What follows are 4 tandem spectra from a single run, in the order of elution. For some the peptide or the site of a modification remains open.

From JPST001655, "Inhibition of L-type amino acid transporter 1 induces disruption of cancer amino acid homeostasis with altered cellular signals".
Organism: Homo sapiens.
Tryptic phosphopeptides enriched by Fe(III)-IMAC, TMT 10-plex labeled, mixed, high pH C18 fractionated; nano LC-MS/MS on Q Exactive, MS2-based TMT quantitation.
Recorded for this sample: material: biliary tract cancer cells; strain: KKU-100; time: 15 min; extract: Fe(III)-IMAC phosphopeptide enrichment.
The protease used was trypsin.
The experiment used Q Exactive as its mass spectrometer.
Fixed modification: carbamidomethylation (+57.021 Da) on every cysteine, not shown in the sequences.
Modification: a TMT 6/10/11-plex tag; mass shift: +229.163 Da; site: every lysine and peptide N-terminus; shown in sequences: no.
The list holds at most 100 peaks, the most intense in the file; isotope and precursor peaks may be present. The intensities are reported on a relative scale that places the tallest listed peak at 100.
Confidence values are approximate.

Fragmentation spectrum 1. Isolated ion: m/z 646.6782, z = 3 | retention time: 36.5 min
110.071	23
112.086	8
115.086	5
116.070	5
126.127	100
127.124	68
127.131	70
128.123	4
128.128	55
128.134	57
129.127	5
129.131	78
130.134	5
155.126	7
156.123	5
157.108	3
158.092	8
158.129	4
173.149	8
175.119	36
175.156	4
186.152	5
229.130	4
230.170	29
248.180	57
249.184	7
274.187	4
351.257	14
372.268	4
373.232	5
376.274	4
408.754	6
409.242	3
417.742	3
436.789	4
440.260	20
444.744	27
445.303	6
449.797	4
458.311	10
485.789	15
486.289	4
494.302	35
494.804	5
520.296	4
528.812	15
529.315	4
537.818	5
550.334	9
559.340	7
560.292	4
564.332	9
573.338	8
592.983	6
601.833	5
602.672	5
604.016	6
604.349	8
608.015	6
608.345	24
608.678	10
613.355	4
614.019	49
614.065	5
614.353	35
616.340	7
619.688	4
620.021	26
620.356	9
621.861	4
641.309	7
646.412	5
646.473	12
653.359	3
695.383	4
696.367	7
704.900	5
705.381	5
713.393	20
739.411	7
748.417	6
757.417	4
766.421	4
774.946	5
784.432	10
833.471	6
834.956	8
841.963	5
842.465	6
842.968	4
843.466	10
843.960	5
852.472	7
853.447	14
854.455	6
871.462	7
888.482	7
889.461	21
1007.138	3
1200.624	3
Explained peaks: 175.119 = y1 +R, 616.340 = y6, 713.393 = y7 +P, 784.432 = y8 +A, 372.268 = b2(2+) +KR, 436.789 = b3(2+) +E, 494.302 = b4(2+) +D, 157.108 = y1-18, 158.092 = y1-17, 229.130 = y2-17, 695.383 = y7-18, 696.367 = y7-17, 766.421 = y8-18, 853.447 = y9-98, 485.789 = b4-17(2+), 528.812 = b5-98(2+), 564.332 = b6-98(2+), 704.900 = b9-98(2+), 748.417 = b10-98(2+), 833.471 = b12-98(2+), 614.019 = prec-98(3+), 112.086 = imm R-17, 230.170 = whole tag, 126.127 = reporter, 127.124 = reporter, 127.131 = reporter, 128.123 = reporter, 128.128 = reporter, 128.134 = reporter, 129.127 = reporter, 129.131 = reporter, 130.134 = reporter, 486.289 = b4-17(2+) iso1, 494.804 = b4(2+) iso1, 529.315 = b5-98(2+) iso1, 614.353 = prec-98(3+) iso1, 854.455 = y9-98 iso1
Possible identities:
- KREDS(+79.97)APPSSVAR, probability 0.99
PTMs: phosphorylation on S5
Share of listed intensity explained: 60%
From protein: GTP-binding protein 4 (GTPBP4, Q9BZE4)

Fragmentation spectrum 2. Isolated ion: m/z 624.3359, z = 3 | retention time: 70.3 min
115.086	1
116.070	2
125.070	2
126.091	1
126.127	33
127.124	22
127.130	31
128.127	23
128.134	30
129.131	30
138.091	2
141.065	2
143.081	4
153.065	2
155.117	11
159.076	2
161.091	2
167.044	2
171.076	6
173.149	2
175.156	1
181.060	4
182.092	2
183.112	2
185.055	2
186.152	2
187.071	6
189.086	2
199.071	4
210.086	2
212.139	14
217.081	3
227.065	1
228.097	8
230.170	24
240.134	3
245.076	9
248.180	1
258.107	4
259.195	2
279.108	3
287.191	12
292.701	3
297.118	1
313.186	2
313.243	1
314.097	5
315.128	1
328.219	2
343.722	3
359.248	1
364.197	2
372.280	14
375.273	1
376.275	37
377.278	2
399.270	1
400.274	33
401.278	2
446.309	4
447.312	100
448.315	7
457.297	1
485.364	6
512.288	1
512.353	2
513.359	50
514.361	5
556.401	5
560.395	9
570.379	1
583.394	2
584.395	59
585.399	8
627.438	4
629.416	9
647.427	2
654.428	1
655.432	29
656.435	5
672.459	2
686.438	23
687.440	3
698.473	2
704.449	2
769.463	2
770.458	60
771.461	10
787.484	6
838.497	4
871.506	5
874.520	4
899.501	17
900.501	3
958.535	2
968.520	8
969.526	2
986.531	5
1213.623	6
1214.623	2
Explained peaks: 376.275 = y1 +K, 447.312 = y2 +A, 560.395 = y3 +I, 364.197 = y4(2+) +S(+79.97), 287.191 = b1 +G, 400.274 = b2 +I, 513.359 = b3 +L, 584.395 = b4 +A, 655.432 = b5 +A, 770.458 = b6 +D, 899.501 = b7 +E, 986.531 = b8 +S, 359.248 = y1-17, 629.416 = y4-98, 686.438 = y5-98, 343.722 = y5-98(2+), 787.484 = y6-98, 874.520 = y7-98, 968.520 = b8-18, 1213.623 = b11-98, 259.195 = a1, 372.280 = a2, 485.364 = a3, 556.401 = a4, 627.438 = a5, 871.506 = a7, 958.535 = a8, 115.086 = int. AA-28, 141.065 = int. TG-18, 143.081 = int. AA, 159.076 = int. TG, 161.091 = int. ST-28, 171.076 = int. ST-18, 187.071 = int. AD, 189.086 = int. ST, 199.071 = int. ES-18, 217.081 = int. ES, 227.065 = int. DE-18, 245.076 = int. DE, 258.107 = int. AAD, 230.170 = whole tag, 126.127 = reporter, 127.124 = reporter, 127.130 = reporter, 128.127 = reporter, 128.134 = reporter, 129.131 = reporter, 377.278 = y1 iso1, 401.278 = b2 iso1, 448.315 = y2 iso1, 514.361 = b3 iso1, 585.399 = b4 iso1, 656.435 = b5 iso1, 687.440 = y5-98 iso1, 771.461 = b6 iso1, 900.501 = b7 iso1, 969.526 = b8-18 iso1, 1214.623 = b11-98 iso1
Possible identities:
- GILAADESTGS(+79.97)IAK, probability 0.65
- GILAADEST(+79.97)GSIAK, probability 0.30
From protein: Fructose-bisphosphate aldolase A (ALDOA, P04075)

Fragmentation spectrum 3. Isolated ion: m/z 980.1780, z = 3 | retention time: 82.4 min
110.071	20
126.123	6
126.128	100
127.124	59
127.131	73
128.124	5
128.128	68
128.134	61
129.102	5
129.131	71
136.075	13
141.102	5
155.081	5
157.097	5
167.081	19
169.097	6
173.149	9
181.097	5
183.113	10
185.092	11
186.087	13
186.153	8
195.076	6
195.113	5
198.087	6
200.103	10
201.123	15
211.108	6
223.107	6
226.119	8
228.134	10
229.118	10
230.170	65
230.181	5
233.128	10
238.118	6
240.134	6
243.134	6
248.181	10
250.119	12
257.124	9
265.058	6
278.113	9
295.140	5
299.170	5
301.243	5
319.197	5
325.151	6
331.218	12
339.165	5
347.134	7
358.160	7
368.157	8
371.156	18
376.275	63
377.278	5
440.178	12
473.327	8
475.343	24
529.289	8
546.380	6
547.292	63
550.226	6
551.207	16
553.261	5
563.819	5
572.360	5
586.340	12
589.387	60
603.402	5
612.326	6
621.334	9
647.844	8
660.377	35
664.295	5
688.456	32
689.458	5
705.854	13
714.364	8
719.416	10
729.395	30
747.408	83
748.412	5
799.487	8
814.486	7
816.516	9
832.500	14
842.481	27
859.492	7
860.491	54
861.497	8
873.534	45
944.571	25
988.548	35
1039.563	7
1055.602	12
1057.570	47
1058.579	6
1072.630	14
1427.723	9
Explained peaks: 376.275 = y1 +K, 475.343 = y2 +V, 589.387 = y3 +N, 688.456 = y4 +V, 816.516 = y5 +Q, 873.534 = y6 +G, 944.571 = y7 +A, 1072.630 = y8 +Q, 331.218 = b1 +T, 547.292 = b3 +TD, 660.377 = b4 +L, 747.408 = b5 +S, 860.491 = b6 +I, 988.548 = b7 +Q, 572.360 = y3-17, 799.487 = y5-17, 1055.602 = y8-17, 729.395 = b5-18, 842.481 = b6-18, 1057.570 = b8-98, 1427.723 = b12-98, 719.416 = a5, 832.500 = a6, 157.097 = int. PS-28, 167.081 = int. PS-18, 183.113 = int. LS-18, 185.092 = int. PS, 186.087 = int. GQ, 200.103 = int. QA, 201.123 = int. LS, 228.134 = int. VQ, 229.118 = int. DL, 243.134 = int. LE, 257.124 = int. QAG, 265.058 = int. S(+79.97)P, 299.170 = int. VQA, 358.160 = int. DLE, 371.156 = int. PSAD, 230.170 = whole tag, 126.123 = reporter, 126.128 = reporter, 127.124 = reporter, 127.131 = reporter, 128.124 = reporter, 128.128 = reporter, 128.134 = reporter, 129.131 = reporter, 377.278 = y1 iso1, 689.458 = y4 iso1, 748.412 = b5 iso1, 861.497 = b6 iso1, 1058.579 = b8-98 iso1
Possible identities:
- TTDLSIQS(+79.97)PSADLEVQAGQVNVK, probability 0.98
PTMs: phosphorylation on S8
Share of listed intensity explained: 79%
From protein: Protein AHNAK2 (AHNAK2, Q8IVF2)

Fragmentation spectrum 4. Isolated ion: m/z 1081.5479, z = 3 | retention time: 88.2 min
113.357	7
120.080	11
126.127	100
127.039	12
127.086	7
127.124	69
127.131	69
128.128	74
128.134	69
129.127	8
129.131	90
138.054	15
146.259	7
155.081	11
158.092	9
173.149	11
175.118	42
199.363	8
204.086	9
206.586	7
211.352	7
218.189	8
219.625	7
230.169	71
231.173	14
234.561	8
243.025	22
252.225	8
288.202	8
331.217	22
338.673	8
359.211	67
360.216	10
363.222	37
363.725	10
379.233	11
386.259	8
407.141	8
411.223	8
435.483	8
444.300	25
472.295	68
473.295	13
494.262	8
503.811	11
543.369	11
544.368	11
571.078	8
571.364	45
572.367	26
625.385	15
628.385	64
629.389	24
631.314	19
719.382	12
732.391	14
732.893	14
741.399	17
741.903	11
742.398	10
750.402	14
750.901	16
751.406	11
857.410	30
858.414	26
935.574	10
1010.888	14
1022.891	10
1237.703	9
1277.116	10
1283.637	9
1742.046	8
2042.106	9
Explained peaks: 175.118 = y1 +R, 631.314 = y5, 857.410 = y7 +PE, 359.211 = b1 +E, 472.295 = b2 +L, 571.364 = b3 +V, 628.385 = b4 +G, 935.574 = b7 +PPL, 158.092 = y1-17, 741.399 = y11-98(2+), 331.217 = a1, 444.300 = a2, 543.369 = a3, 127.086 = int. GP-28, 155.081 = int. GP, 379.233 = int. PPLA, 411.223 = int. PLAE, 120.080 = imm F, 230.169 = whole tag, 126.127 = reporter, 127.124 = reporter, 127.131 = reporter, 128.128 = reporter, 128.134 = reporter, 129.127 = reporter, 129.131 = reporter, 231.173 = whole tag iso1, 360.216 = b1 iso1, 473.295 = b2 iso1, 572.367 = b3 iso1, 629.389 = b4 iso1, 741.903 = y11-98(2+) iso1, 742.398 = y11-98(2+) iso2, 858.414 = y7 iso1
Possible identities:
- ELVGPPLAETVFT(+79.97)PKTS(+79.97)PENVQDR, probability 0.40
- ELVGPPLAET(+79.97)VFTPKTS(+79.97)PENVQDR, probability 0.20
- ELVGPPLAET(+79.97)VFT(+79.97)PKTSPENVQDR, probability 0.15
- ELVGPPLAETVFT(+79.97)PKT(+79.97)SPENVQDR, probability 0.05
- other, probability 0.20
From protein: E3 SUMO-protein ligase RanBP2 (RANBP2, P49792)